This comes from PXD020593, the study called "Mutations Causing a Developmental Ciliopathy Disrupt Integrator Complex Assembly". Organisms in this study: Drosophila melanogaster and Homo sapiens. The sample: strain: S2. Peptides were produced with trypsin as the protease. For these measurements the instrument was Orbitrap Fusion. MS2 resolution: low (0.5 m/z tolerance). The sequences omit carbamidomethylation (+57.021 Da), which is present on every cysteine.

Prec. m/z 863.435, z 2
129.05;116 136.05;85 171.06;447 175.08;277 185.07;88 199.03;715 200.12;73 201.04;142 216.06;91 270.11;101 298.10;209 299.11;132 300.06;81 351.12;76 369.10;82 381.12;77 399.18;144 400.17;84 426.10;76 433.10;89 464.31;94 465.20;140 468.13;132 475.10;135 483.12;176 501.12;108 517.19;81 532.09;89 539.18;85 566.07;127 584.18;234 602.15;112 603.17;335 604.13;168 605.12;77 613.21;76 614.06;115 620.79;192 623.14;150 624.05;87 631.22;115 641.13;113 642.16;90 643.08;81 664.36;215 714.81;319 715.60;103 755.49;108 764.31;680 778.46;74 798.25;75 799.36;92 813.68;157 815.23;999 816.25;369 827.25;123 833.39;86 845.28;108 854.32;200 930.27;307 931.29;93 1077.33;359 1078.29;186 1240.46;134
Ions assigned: y1 +R = 175.08, y3 +YH = 475.10, y4 +K = 603.17, y6 +PD = 815.23, y7 +D = 930.27, y8 +F = 1077.33, y8²⁺ = 539.18, y9 +Y = 1240.46, y9²⁺ = 620.79, y10²⁺ +S = 664.36, y11²⁺ +T = 714.81, y12²⁺ +V = 764.31, b2 +VV = 199.03, b3 +V = 298.10, b4 +T = 399.18, y6-NH3 = 798.25, b4-H2O = 381.12, b5-H2O = 468.13, b6-H2O = 631.22, b7-H2O = 778.46, a2 = 171.06, a3 = 270.11, precursor-H2O²⁺ = 854.32, imm(Y) = 136.05, y4 isotope = 604.13, y6 isotope = 816.25, y7 isotope = 931.29, y8 isotope = 1078.29
Leading candidate: VVVTSYFDPDKYHR - almost certain, 99%
Explained intensity: 65%
Backbone bonds with an ion: 10 of 13
Observed mass: 1724.855 Da